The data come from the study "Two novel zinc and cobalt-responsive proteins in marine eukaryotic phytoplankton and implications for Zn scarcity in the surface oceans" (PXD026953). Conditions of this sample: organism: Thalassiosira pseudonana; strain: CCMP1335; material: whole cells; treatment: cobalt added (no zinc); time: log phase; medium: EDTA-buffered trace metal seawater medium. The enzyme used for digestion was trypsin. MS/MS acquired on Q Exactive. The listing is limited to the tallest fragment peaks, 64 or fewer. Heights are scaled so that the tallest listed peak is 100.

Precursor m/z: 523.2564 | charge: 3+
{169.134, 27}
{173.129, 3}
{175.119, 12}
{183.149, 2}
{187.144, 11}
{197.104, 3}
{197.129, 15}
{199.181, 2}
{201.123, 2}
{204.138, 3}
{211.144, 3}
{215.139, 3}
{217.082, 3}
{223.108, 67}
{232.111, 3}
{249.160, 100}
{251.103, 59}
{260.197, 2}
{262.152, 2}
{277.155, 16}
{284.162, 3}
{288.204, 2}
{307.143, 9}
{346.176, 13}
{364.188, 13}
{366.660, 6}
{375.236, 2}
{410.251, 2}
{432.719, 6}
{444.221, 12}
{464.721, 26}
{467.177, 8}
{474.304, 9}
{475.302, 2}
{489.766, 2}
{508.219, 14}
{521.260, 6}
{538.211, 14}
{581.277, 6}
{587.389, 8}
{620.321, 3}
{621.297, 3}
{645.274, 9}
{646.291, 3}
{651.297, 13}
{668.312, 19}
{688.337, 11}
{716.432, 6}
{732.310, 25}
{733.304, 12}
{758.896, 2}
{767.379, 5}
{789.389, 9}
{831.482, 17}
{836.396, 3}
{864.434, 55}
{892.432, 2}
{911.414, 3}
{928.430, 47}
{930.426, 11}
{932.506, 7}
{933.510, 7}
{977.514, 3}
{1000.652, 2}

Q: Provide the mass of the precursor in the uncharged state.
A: 1566.747 Da, obtained as 3 × (m/z − 1.00728).

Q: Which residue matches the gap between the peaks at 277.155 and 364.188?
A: With a residue mass of 87.032, serine (S) matches the gap of 87.033.

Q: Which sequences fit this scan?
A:
- YLSYLPVSHGM(ox)ER	very strong

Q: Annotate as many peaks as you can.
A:
y1: 175.119
a2: 249.160
b2: 277.155
internal PVS: 284.162
b3-H2O: 346.176
b3: 364.188
y6^2+: 366.660
y8-CH4SO^2+: 432.719
y4-CH4SO: 444.221
y8^2+: 464.721
y4: 508.219
y9^2+: 521.260
y5-CH4SO: 581.277
y5: 645.274
y6-CH4SO: 668.312
y6: 732.310
y7-CH4SO: 767.379
y8-CH4SO: 864.434
y8-NH3: 911.414
y8: 928.430
y9-CH4SO: 977.514

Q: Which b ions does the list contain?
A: b2 and b3.